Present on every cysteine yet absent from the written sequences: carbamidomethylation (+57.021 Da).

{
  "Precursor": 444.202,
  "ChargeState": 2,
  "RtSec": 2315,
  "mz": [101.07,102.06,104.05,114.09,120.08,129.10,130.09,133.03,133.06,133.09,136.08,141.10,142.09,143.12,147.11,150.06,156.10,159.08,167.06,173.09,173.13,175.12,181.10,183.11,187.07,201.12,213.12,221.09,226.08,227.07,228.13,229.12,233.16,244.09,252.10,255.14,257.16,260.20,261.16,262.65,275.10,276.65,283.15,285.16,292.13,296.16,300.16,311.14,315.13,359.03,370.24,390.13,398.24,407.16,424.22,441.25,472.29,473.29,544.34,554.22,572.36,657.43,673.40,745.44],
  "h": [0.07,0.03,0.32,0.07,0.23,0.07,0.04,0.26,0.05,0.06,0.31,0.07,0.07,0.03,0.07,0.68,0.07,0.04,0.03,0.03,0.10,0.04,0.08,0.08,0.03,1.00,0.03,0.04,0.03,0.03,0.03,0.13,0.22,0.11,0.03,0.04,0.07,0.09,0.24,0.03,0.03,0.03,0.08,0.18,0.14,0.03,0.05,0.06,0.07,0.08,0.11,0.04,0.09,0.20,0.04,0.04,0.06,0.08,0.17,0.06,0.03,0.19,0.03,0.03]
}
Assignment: IFYQDAM (80%)
Neutral mass: 886.389 Da
Peak identities:
* 101.07 = imm Q
* 104.05 = imm M
* 120.08 = imm F
* 136.08 = imm Y
* 150.06 = y1
* 221.09 = y2
* 233.16 = a2
* 261.16 = b2
* 315.13 = int QDA
* 407.16 = int YQD
* 424.22 = b3
* 554.22 = int FYQD

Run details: The protease used was trypsin. Fragmentation was carried out by HCD, with Q Exactive HF as the instrument.